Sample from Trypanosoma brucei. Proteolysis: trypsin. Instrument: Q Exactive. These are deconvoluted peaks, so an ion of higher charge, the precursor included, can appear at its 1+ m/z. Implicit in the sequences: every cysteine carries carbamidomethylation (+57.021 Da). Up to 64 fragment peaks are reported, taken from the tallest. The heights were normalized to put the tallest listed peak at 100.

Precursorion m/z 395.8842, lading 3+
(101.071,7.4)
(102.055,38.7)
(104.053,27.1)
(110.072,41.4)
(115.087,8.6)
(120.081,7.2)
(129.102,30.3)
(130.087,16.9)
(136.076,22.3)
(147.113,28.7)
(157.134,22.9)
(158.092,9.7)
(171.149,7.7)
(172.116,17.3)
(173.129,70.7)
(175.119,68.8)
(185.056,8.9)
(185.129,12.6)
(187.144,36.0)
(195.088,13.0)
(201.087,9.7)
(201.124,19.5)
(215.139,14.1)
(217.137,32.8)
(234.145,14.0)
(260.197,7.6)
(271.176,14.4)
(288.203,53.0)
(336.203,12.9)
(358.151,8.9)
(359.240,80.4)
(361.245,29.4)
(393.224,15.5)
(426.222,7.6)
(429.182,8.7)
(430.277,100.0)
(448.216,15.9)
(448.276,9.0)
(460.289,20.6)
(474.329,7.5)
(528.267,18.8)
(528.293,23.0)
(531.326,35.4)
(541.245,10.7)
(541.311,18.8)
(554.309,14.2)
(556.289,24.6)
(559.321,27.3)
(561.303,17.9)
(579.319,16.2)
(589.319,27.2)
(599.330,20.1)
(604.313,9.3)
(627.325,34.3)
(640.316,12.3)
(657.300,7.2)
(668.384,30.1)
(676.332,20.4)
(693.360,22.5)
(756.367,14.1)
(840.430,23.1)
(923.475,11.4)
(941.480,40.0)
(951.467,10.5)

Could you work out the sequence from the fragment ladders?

Charge 3+ and m/z 395.8842 put the neutral mass of the precursor at 1184.631 Da.

y ions: C-terminus first, starting mass water plus a proton (19.018):
y1 175.119: +156.101 = R
y2 288.203: +113.084 = L/I
y3 359.240: +71.037 = A
y4 430.277: +71.037 = A
y5 559.321: +129.044 = E
The last y ion falls 626.32 short of MH+, which corresponds to residues not identified by this step

b ions, from the N-terminus, starting at a proton (1.007):
b ion 336.203: +335.196 = residues not identified by this step
b ion 393.224: +57.021 = G
b ion 556.289: +163.065 = Y
b ion 627.325: +71.036 = A
b ion 756.367: +129.042 = E

That gives (335.196 Da)GYAEAALR; these steps do not settle the rest. Any L could be I.

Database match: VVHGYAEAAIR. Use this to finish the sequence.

The gap of 335.196 is VVH, calculated 335.196.
The whole peptide comes to 1184.630 Da, against 1184.631 measured.

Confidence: 0.99
Assignments:
102.055	E immonium
110.072	H immonium
136.076	Y immonium
158.092	y1-NH3
171.149	a2
175.119	y1
271.176	y2-NH3
288.203	y2
336.203	b3
358.151	HGY internal
359.240	y3
393.224	b4
430.277	y4
528.293	a5
541.311	y5-H2O
556.289	b5
559.321	y5
599.330	a6
627.325	b6
756.367	b7